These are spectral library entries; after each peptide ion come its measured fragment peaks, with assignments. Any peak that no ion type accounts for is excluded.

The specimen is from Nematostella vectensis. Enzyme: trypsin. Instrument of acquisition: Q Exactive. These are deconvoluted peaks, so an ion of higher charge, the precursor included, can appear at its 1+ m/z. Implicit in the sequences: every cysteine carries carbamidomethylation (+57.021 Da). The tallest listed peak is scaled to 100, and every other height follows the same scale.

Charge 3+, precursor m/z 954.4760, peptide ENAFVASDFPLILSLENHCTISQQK
201.122 4 internal LS
211.144 6 internal PL
216.098 5 a2
219.113 5 internal AF
226.082 17 b2-H2O
244.093 19 b2
258.145 6 y2-NH3
275.171 4 y2
297.119 32 b3-H2O
315.130 36 b3
324.228 6 internal PLI
333.155 7 internal NAF
434.202 8 a4
444.185 22 b4-H2O
462.196 11 b4
490.263 18 y4
533.268 4 a5
543.259 5 b5-H2O
544.245 4 b5-NH3
561.267 8 b5
704.396 5 y6
779.385 5 y13++
864.423 8 y7
873.441 3 y23+++
932.490 4 y16-NH3++
1001.471 5 y8
1244.569 17 y10
1309.666 4 y23++
1357.652 10 y11
1427.654 5 y12-NH3
1444.682 41 y12
1557.768 38 y13
1670.843 8 y14
1880.987 69 y16
2028.046 38 y17
2212.092 7 y19-H2O
2230.101 62 y19
2283.139 13 y20-H2O
2301.153 100 y20
2400.218 45 y21
2547.300 19 y22
Confidence in the match: 0.99